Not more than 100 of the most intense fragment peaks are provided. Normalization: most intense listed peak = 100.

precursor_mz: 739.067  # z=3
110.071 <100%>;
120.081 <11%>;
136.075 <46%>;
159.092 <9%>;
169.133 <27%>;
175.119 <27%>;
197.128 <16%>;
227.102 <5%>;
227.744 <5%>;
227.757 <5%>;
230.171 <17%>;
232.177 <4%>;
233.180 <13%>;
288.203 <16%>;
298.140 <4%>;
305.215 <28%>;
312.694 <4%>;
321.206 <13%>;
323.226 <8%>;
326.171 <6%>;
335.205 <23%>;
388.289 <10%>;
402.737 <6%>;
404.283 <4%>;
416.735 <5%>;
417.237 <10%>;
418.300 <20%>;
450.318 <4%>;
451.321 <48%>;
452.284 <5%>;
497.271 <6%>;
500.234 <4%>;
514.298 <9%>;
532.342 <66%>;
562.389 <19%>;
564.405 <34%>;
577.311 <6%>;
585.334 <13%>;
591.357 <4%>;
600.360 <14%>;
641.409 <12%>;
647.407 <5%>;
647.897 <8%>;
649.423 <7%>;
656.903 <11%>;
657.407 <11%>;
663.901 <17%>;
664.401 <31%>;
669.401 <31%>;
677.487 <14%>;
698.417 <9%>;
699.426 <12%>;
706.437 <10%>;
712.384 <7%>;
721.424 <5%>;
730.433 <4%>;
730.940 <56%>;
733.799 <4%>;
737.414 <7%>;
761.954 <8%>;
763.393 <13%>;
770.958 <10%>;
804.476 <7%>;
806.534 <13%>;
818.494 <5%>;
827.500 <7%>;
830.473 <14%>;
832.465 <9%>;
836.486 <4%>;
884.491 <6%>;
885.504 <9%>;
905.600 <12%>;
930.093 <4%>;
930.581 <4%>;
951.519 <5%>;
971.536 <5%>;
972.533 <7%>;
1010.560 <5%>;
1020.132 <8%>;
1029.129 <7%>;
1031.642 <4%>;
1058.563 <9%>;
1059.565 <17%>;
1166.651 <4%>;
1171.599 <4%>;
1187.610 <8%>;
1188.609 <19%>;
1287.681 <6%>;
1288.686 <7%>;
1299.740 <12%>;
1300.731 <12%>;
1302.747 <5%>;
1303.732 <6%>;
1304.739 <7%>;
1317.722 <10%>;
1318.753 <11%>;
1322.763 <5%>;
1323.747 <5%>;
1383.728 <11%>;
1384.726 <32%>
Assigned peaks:
110.071 immonium H
136.075 immonium Y
159.092 immonium W
175.119 y1+
288.203 y2+
298.140 int. APE
305.215 tag ion
326.171 int. PVE
335.205 b3++
416.735 b4++
418.300 b1+
497.271 y4-NH3+
500.234 int. PVESS
514.298 y4+
532.342 b2+
585.334 y5+
641.409 a3+
669.401 b3+
698.417 y6+
832.465 b4+
884.491 y7+
971.536 y8+
1058.563 y9+
1187.610 y10+
1383.728 y12+
What it could be:
1) [TMTpro]-LNHYPVESSWIAPELR, 99%
Explained intensity: 37%; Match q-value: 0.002; From protein: ATP-dependent RNA helicase DHX30 (DHX30, Q7L2E3); Species: Homo sapiens; Residues the ladder does not order: P5-V6, P13-E14

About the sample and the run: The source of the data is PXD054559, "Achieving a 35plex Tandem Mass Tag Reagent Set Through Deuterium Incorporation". Sample organism: Homo sapiens. The peptides result from digestion with trypsin. The fragments were produced by HCD.